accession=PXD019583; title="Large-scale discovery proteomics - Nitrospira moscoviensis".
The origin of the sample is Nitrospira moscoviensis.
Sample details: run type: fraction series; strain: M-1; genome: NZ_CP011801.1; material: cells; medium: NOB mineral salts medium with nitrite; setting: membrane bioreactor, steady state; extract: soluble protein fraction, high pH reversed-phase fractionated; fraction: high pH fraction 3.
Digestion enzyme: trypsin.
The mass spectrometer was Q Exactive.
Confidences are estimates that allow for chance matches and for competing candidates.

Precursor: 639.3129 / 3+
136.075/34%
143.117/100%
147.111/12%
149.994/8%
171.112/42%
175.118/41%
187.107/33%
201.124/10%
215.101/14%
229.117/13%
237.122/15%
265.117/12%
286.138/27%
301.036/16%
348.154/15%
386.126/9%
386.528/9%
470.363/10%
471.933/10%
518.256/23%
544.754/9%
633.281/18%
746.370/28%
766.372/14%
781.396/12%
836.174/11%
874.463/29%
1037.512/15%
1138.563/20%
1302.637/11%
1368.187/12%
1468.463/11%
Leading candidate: GLDVETYTYKLDEVDR
Conf.: confident
Modified residues: none
Elemental formula: C84H130N20O31
Monoisotopic mass: 1914.9211 Da
Intensity explained: 76%
Neutral mass: 1914.917 Da
Labelled peaks:
175.118	y1
518.256	y4
633.281	y5
746.370	y6
874.463	y7
1037.512	y8
1138.563	y9
766.372	y12^2
171.112	b2
286.138	b3
143.117	a2
187.107	internal-DV-CO
201.124	internal-LD-CO
215.101	internal-DV
229.117	internal-LD
237.122	internal-TY-CO
265.117	internal-TY
136.075	Imm-Y